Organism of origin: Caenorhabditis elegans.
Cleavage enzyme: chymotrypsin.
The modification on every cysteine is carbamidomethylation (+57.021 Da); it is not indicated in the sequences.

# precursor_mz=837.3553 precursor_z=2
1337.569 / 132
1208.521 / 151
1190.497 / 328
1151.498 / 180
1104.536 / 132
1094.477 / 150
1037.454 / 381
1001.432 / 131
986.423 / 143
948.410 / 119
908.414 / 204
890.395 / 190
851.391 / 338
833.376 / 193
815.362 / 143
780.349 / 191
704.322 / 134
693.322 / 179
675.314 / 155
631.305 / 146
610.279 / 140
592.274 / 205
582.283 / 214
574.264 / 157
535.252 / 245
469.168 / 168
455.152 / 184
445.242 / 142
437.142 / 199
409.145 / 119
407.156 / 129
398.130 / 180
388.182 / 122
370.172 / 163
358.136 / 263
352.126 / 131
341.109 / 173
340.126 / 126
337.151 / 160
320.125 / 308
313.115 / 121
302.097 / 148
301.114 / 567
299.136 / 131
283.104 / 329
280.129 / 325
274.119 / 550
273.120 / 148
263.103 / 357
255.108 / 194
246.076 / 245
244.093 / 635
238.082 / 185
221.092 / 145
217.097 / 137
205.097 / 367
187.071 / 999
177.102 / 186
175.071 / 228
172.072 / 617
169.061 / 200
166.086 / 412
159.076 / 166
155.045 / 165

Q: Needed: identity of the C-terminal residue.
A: Phenylalanine (F)

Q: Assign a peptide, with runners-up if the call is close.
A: FGN[+0.9840]SKGTSAGEGGGEGNF (confidence 0.98)

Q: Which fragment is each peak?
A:
244.093: int(GEG)
172.072: int(GGG)
301.114: int(EGN)
166.086: y1
1037.454: b11
205.097: b2
263.103: y2-NH3
851.391: b9
283.104: int(EGN-H2O)
280.129: y2
320.125: b3
358.136: int(GEGN)
535.252: b5
592.274: b6
908.414: b10
833.376: b9-H2O
780.349: b8
890.395: b10-H2O
177.102: a2
1151.498: b13
693.322: b7
337.151: y3
574.264: b6-H2O
675.314: b7-H2O
1208.521: b14
1094.477: b12
1337.569: b15
407.156: b4
388.182: int(GN[+0.9840]SK)

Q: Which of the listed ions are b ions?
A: b2, b3, b4, b5, b6, b7, b8, b9, b10, b11, b12, b13, b14 and b15.

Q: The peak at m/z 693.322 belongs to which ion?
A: The ion observed at m/z 693.322 is b7. It represents the first 7 residues (FGNSKGT), charge 1+.